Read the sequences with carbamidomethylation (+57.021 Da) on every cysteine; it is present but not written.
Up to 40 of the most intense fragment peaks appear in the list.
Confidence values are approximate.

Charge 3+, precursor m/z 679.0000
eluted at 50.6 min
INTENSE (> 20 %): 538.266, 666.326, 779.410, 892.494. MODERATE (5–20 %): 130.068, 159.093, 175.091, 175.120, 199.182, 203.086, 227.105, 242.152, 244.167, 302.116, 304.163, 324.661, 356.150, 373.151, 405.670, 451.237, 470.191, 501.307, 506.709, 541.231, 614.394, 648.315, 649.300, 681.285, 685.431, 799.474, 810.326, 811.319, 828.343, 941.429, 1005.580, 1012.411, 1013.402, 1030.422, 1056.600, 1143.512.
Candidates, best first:
  MAPEENAGTELLLQSFER (fairly high)
Calculated monoisotopic mass: 2033.9728 Da; Error: +2.6 ppm; Intensity explained: 72%; Source protein: Protein-lysine N-methyltransferase EEF2KMT (EEF2KMT, Q96G04); Protein positions: 1-18; Measured neutral mass: 2033.978 Da; Order taken from the database: M1-A2, P3-E10
Interpreted peaks: a2 = 175.09 | y1 = 175.12 | b2 = 203.09 | int(PE) = 227.11 | int(LQ) = 242.15 | y2 = 304.16 | y5-H2O²⁺ = 324.66 | int(PEE) = 356.15 | y3 = 451.24 | int(PEEN) = 470.19 | y4 = 538.27 | int(PEENA) = 541.23 | y5-H2O = 648.32 | y5-NH3 = 649.30 | y5 = 666.33 | y6 = 779.41 | y7 = 892.49 | y8 = 1005.58 | b10-H2O = 1012.41 | b10-NH3 = 1013.40 | b10 = 1030.42 | b11 = 1143.51

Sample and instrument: The sample derives from Homo sapiens. Protease used: trypsin. Fragmentation was carried out by HCD.